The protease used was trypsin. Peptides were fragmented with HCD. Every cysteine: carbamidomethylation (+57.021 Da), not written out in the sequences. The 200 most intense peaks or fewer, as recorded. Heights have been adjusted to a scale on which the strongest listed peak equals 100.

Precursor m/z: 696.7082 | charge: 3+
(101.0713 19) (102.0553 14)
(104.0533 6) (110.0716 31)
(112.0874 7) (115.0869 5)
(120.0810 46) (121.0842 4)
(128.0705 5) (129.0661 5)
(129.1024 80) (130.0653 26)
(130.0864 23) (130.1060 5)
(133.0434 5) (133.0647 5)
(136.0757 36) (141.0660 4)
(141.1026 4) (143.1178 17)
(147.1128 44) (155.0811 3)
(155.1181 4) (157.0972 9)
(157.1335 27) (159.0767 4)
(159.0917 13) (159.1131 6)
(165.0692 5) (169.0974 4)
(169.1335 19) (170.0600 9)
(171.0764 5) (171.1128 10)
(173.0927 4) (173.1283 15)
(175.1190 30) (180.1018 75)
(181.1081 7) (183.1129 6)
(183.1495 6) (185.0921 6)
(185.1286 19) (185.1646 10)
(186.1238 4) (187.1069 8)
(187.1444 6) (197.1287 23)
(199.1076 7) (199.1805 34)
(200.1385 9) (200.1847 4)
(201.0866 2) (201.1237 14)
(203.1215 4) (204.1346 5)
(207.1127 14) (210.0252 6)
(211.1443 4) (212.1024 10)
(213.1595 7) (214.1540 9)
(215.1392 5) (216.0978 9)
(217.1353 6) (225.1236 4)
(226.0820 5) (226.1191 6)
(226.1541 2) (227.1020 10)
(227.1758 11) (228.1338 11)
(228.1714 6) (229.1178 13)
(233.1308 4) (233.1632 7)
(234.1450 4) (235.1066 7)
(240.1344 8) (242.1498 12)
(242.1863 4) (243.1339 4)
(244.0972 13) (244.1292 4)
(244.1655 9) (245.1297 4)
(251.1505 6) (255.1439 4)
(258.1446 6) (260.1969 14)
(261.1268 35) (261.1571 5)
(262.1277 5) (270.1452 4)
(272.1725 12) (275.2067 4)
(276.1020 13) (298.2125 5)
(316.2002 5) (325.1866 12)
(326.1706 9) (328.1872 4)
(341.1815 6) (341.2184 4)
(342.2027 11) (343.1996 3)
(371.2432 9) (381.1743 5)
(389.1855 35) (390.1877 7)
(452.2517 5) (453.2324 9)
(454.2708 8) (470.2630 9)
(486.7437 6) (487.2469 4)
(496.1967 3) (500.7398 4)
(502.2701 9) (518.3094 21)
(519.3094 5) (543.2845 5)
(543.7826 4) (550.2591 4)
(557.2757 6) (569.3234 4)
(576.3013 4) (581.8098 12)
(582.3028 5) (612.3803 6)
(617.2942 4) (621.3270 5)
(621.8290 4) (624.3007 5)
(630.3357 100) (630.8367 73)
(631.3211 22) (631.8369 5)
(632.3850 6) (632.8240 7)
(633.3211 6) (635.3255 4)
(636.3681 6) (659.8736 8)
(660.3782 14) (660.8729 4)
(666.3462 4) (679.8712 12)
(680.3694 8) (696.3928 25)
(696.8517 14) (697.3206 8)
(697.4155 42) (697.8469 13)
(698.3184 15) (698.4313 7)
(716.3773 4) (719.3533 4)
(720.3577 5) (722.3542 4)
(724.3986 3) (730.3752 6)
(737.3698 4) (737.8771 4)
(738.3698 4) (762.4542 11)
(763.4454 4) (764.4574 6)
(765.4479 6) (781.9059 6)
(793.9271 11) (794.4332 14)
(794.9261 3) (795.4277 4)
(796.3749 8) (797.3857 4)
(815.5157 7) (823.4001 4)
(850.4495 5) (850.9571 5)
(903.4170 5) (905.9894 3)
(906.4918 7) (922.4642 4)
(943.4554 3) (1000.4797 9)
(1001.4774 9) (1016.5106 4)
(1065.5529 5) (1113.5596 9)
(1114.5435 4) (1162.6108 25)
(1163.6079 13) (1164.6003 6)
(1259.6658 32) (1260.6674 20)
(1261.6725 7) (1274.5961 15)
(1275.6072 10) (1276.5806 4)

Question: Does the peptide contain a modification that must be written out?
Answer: Yes. On the peptide: oxidation on M2.

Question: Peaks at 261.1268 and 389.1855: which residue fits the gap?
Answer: It works out to 128.0587, which fits glutamine (Q) (residue mass 128.0586).

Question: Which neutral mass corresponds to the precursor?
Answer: From (m/z − 1.00728) × 3 we get 2087.103 Da.

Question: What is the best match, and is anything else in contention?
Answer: IM(+15.99)QLLDVPPGEDKGGYVIK
Estimated probability: 99%

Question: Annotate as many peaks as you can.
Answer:
Q immonium: 101.07
E immonium: 102.06
M immonium: 104.05
y1-H2O: 129.10
y1-NH3: 130.09
y1-H2O isotope: 130.11
Y immonium: 136.08
y1: 147.11
b2-CH4SO: 197.13
a2: 233.13
y2-H2O: 242.19
y2: 260.20
b2: 261.13
b2 isotope: 262.13
b3-CH4SO: 325.19
int LDV: 328.19
int LLD: 342.20
int PPGE: 381.17
b3: 389.19
b3 isotope: 390.19
int QLLD: 470.26
b4: 502.27
y11^2: 581.81
y12-H2O^2: 621.33
y12-H2O^2 isotope: 621.83
int PPGEDK: 624.30
y12^2: 630.34
y12^2 isotope: 630.84
y6: 636.37
y13^2: 679.87
y13^2 isotope: 680.37
b6: 730.38
b7-CH4SO: 765.45
y15^2: 793.93
y15^2 isotope: 794.43
y17-NH3^2: 905.99
y10: 1065.55
y11: 1162.61
y11 isotope: 1163.61
y12: 1259.67
y12 isotope: 1260.67
y12 2nd isotope: 1261.67

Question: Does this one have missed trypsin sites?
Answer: 1 missed: after K13.